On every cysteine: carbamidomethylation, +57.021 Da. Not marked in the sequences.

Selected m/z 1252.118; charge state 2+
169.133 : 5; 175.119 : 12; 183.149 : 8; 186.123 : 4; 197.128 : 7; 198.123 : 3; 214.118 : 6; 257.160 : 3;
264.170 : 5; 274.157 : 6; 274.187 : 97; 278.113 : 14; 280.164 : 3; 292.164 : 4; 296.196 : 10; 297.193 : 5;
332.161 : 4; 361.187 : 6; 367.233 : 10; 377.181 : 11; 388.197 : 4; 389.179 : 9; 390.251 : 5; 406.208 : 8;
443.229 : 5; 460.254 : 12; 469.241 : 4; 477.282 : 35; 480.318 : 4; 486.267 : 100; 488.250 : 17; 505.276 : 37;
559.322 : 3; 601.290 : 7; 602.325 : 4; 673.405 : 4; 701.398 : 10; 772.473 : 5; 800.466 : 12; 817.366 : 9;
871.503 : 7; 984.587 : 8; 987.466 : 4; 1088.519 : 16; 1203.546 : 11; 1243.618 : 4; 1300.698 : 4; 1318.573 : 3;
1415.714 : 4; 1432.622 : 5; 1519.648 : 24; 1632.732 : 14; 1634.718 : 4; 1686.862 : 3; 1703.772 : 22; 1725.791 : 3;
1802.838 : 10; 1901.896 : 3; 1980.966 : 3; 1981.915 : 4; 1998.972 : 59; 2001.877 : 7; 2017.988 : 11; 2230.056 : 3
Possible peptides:
1. KYNVPVVAISNDDTGISEDPDVR: 99%
Formula: C107H171N29O40 | Monoisotopic mass: 2502.2238 Da | Matched intensity: 89% | Bonds covered: 18 of 22 | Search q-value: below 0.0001 | From protein: Pterin-binding enzyme domain protein (SPO1863, Q5LSA5) | Protein positions: 142-164 | Stretches of unproven order: K1-Y2, G15-I16, S17-E18, P20-D21
What each peak is:
175.12: y1
274.19: y2
486.27: y4
601.29: y5
817.37: y7
987.47: y9
1088.52: y10
1203.55: y11
1318.57: y12
1432.62: y13
1519.65: y14
1632.73: y15
1703.77: y16
1802.84: y17
1901.90: y18
1998.97: y19
292.16: b2
406.21: b3
505.28: b4
602.33: b5
701.40: b6
800.47: b7
871.50: b8
984.59: b9
1300.70: b12
1415.71: b13
1686.86: b16
2230.06: b21
257.16: y2-NH3
469.24: y4-NH3
1981.92: y19-NH3
274.16: b2-H2O
388.20: b3-H2O
389.18: b3-NH3
488.25: b4-NH3
264.17: a2
477.28: a4
673.41: a6
772.47: a7
169.13: int. VP-CO
186.12: int. NV-CO
197.13: int. VP
214.12: int. NV
278.11: int. YN
296.20: int. VPV
367.23: int. PVVA
377.18: int. YNV
480.32: int. PVVAI

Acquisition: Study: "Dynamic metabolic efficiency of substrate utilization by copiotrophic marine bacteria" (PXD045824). Species listed for the study: Alteromonas macleodii and Ruegeria pomeroyi DSS-3. Sample conditions: strain: DSS-3; material: cells; medium: glucose + acetate. Proteolytic enzyme: trypsin. Mass spectrometer: Orbitrap Fusion.